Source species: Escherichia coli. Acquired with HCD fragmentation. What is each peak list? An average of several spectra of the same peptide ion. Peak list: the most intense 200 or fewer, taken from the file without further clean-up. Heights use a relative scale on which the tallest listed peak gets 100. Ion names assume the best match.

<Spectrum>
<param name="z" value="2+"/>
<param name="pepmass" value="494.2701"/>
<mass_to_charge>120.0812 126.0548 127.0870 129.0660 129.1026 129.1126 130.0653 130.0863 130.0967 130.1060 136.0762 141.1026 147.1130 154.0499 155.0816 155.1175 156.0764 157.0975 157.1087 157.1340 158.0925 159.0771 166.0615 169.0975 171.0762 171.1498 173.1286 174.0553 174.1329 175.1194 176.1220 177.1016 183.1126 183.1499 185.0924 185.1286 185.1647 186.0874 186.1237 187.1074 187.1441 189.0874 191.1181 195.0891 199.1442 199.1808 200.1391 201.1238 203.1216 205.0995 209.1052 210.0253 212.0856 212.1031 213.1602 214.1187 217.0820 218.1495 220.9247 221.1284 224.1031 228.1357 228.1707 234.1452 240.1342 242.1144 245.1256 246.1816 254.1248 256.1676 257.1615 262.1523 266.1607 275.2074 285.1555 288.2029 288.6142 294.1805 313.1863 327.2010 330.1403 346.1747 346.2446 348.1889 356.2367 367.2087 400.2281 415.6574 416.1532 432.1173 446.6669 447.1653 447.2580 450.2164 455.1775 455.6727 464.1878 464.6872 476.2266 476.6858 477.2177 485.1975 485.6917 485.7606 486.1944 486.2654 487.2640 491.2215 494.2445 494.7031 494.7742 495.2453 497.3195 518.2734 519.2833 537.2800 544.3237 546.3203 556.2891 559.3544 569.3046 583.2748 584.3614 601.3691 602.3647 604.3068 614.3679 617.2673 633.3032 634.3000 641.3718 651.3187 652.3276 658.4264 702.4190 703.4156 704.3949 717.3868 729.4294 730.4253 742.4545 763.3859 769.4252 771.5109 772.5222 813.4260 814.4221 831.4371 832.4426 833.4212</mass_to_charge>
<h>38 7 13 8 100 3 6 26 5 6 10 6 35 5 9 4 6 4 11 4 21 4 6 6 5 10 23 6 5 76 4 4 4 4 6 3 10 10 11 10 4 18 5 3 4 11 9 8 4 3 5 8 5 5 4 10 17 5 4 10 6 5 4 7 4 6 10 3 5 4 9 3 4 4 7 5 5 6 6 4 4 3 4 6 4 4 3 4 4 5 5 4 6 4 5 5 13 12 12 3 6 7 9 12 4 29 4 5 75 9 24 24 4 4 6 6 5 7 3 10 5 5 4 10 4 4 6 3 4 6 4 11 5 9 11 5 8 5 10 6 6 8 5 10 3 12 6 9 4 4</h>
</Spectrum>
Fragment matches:
175.1194,y1 +R
491.2215,y5
604.3068,y6 +L
717.3868,y7 +L
831.4371,y8 +N
497.3195,b4
641.3718,b6 +GS
813.4260,b8 +GD
157.1087,y1-H2O
158.0925,y1-NH3
330.1403,y3-NH3
254.1248,b2-NH3
367.2087,b3-NH3
129.1126,a1
356.2367,a3
485.7606,prec-NH3++
176.1220,y1 isotope
814.4221,b8 isotope
832.4426,y8 isotope
Plausible peptides:
1. RNLLGSGDR (confidence 99%)
Modified residues: none
Elemental formula: C39H70N16O14
Theoretical neutral mass: 986.5257 Da
Matched intensity: 15%
Protein's organism: Escherichia coli
Residues whose order the peaks leave open: G5-S6, G7-D8